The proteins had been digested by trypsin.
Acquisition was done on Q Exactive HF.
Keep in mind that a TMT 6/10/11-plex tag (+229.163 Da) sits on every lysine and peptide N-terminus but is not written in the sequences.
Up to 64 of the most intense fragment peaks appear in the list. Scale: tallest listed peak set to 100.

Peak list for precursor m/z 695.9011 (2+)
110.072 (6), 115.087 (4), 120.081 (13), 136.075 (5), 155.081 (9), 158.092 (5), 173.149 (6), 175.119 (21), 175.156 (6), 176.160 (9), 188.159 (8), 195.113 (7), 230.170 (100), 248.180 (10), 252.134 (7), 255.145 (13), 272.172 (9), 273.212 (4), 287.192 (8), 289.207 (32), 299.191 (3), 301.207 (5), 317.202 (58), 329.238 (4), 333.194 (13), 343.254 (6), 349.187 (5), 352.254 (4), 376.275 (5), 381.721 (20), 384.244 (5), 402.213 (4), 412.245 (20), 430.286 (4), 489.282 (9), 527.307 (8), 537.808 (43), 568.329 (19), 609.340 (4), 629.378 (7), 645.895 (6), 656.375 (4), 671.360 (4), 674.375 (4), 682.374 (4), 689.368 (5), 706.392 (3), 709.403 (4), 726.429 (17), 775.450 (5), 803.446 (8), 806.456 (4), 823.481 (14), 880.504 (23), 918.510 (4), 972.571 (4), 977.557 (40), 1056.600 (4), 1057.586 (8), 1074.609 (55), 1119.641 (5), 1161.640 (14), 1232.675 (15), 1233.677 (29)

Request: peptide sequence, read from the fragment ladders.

The precursor, m/z 695.9011 with charge state 2+, has neutral mass 1389.788 Da.

y-ion series, C-terminus onward, starting at 19.018 (water plus a proton):
y1 175.119: +156.101 = R
y2 272.172: +97.053 = P
y 629.378: +357.206 = a stretch that the mass alone does not identify
y 726.429: +97.051 = P
y 823.481: +97.052 = P
y 880.504: +57.023 = G
y 977.557: +97.053 = P
y 1074.609: +97.052 = P
The gap from the last y ion to the whole peptide (MH+) is 316.19, which corresponds to S with the terminal +229.16

Starting from a proton (1.007), the b series reads from the N-terminus:
b1 317.202: +316.195 = S with the terminal +229.16
b 568.329: +251.127 = a stretch that the mass alone does not identify
b 972.571: +404.242 = a stretch that the mass alone does not identify
b 1119.641: +147.070 = F
From the end of the b ladder to the whole peptide (MH+, less water): 253.14 = a gap that may be P + R (this step gives no order)

b 972.571 plus y 629.378 differs from the neutral mass plus two protons by 210.15 = a gap that may be L/I + P (this step gives no order)

That gives SPPGPP[210.15]FPR; these steps do not settle the rest.

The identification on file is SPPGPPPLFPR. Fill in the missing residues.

210.15 = PL (calculated 210.137)
Calculated mass 1389.797 Da; observed 1389.788 Da.

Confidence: 0.99
Ions assigned: 120.08 is F immonium, 155.08 is internal PG, 158.09 is y1-NH3, 175.12 is y1, 195.11 is internal PP, 230.17 is cleaved tag, 252.13 is internal PPG, 255.15 is y2-NH3, 272.17 is y2, 289.21 is a1, 317.20 is b1, 349.19 is internal PPGP, 402.21 is y3-NH3, 412.25 is y7++, 489.28 is y9++, 537.81 is y10++, 568.33 is b4, 629.38 is y5, 709.40 is y6-NH3, 726.43 is y6, 806.46 is y7-NH3, 823.48 is y7, 880.50 is y8, 972.57 is b8, 977.56 is y9, 1057.59 is y10-NH3, 1074.61 is y10, 1119.64 is b9